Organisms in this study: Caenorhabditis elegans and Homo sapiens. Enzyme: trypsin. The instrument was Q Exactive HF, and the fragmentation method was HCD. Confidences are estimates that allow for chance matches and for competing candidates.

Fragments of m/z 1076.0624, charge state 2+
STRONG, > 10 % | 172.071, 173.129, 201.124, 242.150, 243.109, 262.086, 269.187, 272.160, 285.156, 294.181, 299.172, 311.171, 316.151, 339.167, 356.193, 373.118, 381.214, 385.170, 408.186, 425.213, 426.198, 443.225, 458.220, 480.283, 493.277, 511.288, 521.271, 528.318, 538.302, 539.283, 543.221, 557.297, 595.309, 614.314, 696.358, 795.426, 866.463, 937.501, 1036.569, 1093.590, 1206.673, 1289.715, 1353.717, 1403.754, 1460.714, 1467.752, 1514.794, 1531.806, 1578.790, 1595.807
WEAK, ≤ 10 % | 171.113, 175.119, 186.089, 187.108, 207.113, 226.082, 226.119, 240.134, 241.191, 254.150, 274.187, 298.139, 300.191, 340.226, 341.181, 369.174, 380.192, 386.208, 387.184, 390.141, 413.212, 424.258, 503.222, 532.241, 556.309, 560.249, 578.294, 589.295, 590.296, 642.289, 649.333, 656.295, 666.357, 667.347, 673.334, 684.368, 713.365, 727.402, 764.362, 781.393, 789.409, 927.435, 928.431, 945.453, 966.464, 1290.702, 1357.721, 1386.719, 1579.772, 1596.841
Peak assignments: 171.113 GL internal, 172.071 NG internal, 173.129 a2, 186.089 AN internal, 187.108 VS internal, 201.124 b2, 242.150 LQ internal, 243.109 QN internal, 254.150 b3-18, 262.086 NM[Oxidation] internal, 272.160 b3, 285.156 NGL internal, 294.181 y2, 298.139 VTD-18 internal, 299.172 LAN internal, 316.151 VTD internal, 356.193 LQN internal, 369.174 b4-17, 381.214 y3, 386.208 b4, 413.212 NGLQ internal, 425.213 b5-18, 426.198 b5-17, 443.225 b5, 480.283 y4, 528.318 a6, 538.302 b6-18, 539.283 b6-17, 556.309 b6, 595.309 y5, 666.357 b7-18, 667.347 b7-17, 684.368 b7, 696.358 y6, 781.393 b8-17, 789.409 y15-18(2+), 795.426 y7, 866.463 y8, 927.435 b9-18, 937.501 y9, 945.453 b9, 1036.569 y10, 1093.590 y11, 1206.673 y12, 1289.715 y13-64, 1353.717 y13, 1403.754 y14-64, 1467.752 y14, 1531.806 y15-64, 1578.790 y15-17, 1595.807 y15
Plausible peptides:
#1 SLANGLQNM[Oxidation]LGVAAVTDVSFK (99%)
Chemical formula: C93H155N25O31S; Precursor error: +2.8 ppm; Bond coverage: 18 of 20; Precursor neutral mass: 2150.110 Da; Cleavage: one end was not made by the enzyme; Residues the ladder does not order: S1-L2, F20-K21